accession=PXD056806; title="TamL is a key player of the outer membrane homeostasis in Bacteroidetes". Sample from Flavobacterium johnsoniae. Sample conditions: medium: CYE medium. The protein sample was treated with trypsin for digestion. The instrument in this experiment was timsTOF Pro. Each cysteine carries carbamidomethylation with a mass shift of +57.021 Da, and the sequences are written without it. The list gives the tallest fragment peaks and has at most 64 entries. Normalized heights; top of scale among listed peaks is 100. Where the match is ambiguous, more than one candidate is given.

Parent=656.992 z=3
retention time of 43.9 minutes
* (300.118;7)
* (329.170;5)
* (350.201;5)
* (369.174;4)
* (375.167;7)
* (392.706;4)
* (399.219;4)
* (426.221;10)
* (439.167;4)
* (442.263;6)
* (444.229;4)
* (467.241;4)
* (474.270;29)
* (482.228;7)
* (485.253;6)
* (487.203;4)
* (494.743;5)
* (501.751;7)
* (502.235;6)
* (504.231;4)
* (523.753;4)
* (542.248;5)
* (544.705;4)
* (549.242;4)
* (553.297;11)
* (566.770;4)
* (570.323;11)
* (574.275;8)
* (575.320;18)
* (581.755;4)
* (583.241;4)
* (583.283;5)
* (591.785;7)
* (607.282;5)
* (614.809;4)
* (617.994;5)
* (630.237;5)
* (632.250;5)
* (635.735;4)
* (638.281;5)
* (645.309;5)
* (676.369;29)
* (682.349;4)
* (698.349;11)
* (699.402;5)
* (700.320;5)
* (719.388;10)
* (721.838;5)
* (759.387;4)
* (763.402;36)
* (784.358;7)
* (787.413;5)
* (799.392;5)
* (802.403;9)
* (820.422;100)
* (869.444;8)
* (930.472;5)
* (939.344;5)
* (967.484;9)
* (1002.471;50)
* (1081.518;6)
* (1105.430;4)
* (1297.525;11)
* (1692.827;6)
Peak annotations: 474.270 (y4), 575.320 (y5 +T), 676.369 (y6 +T), 763.402 (y7 +S), 820.422 (y8 +G), 967.484 (y9 +F), 700.320 (y13^2), 442.263 (b4), 570.323 (b5 +Q), 444.229 (b8^2 +EST), 1002.471 (b9 +D), 802.403 (y8-H2O), 583.283 (y11-H2O^2), 553.297 (b5-NH3), 682.349 (b6-NH3), 869.444 (b8-H2O), 399.219 (int. TTPV)
Possible identities:
  AKELQESTDFGSTTPVMK | secure, 99%
Formula: C84H137N21O31S
Theoretical neutral mass: 1967.9510 Da
Matched intensity: 56%
Bond coverage: 9 of 17